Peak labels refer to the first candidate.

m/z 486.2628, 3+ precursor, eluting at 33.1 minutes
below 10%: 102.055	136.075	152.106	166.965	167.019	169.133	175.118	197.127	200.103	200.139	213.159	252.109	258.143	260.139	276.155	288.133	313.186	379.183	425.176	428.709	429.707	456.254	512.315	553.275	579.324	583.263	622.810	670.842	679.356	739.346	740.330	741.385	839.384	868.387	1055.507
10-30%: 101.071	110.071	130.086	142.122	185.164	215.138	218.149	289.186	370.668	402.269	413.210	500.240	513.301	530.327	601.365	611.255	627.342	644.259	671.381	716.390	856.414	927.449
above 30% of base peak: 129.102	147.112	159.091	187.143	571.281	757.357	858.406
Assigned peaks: Q immonium (101.071), E immonium (102.055), y1-H2O (129.102), y1-NH3 (130.086), y1 (147.112), a2 (185.164), y2-H2O (200.139), b2 (213.159), y2 (218.149), y3 (289.186), int(AQL) (313.186), y4 (402.269), b7++ (428.709), y5-NH3 (513.301), y5 (530.327), y6 (601.365), y11++ (622.810), b5 (627.342), y12-NH3++ (670.842), y12++ (679.356), y7 (716.390), b6 (741.385), b7-NH3 (839.384), b7 (856.414), b8 (927.449), b9 (1055.507)
Top hit: VLREENDAQLAAK
Estimated confidence: 99%
Competing matches: none found
Molecular formula: C61H105N19O22
Theoretical neutral mass: 1455.7682 Da
Intensity explained: 39%
Bonds covered: 10 of 12
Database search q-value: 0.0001
Protein: Long-chain-fatty-acid--CoA ligase (VC_1985, Q9KQL3)
Location: 549-561
Species: Vibrio cholerae
Observed mass: 1455.767 Da
Residues whose order the peaks leave open: R3-E5

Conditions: The sample under study is from Vibrio cholerae O1 biovar El Tor str. N16961. Co-immunoprecipitation proteomics to identify proteins binding the small protein VcdP in Vibrio cholerae. Wild-type cells carrying an empty vector control or a SPA-tagged VcdP over-expression plasmid were pulled down with anti-FLAG antibody, in three replicates each. Sample details: material: cell lysate immunoprecipitate; genotype: wild type with SPA-tagged vcdP over-expression plasmid; treatment: anti-FLAG pull-down; medium: LB; time: mid-log phase. Protein digestion was performed with trypsin. Instrument = Q Exactive Plus; fragmentation = HCD.